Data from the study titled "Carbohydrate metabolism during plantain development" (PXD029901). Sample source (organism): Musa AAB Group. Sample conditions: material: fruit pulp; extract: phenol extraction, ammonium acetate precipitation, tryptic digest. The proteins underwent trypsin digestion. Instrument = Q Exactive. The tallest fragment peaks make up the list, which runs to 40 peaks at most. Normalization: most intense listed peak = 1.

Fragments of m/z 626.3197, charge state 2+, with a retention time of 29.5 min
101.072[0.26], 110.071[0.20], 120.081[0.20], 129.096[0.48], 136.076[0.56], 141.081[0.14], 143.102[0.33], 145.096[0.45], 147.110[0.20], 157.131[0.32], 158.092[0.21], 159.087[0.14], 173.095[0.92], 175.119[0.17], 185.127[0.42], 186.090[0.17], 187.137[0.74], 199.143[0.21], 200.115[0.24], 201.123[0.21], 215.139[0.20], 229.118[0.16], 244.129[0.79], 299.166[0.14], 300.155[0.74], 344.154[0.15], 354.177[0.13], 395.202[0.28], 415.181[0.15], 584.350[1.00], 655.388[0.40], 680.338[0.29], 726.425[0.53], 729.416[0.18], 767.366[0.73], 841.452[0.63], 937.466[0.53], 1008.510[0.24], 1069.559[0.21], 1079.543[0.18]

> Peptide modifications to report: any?
No modifications to list.

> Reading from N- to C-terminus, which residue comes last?
R, that is, arginine.

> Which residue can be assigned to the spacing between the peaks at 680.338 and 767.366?
The gap equals 87.028 and corresponds to serine (S), which has a residue mass of 87.032.

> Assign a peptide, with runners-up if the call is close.
  TAAAGLSGIDYGR (99%)

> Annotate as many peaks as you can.
b2	173.095
b3	244.129
y7	767.366
imm(Y)	136.076
y9	937.466
a2	145.096
y6	680.338
y3	395.202
y10	1008.510
y1-NH3	158.092
y11	1079.543
y1	175.119
b5-H2O	354.177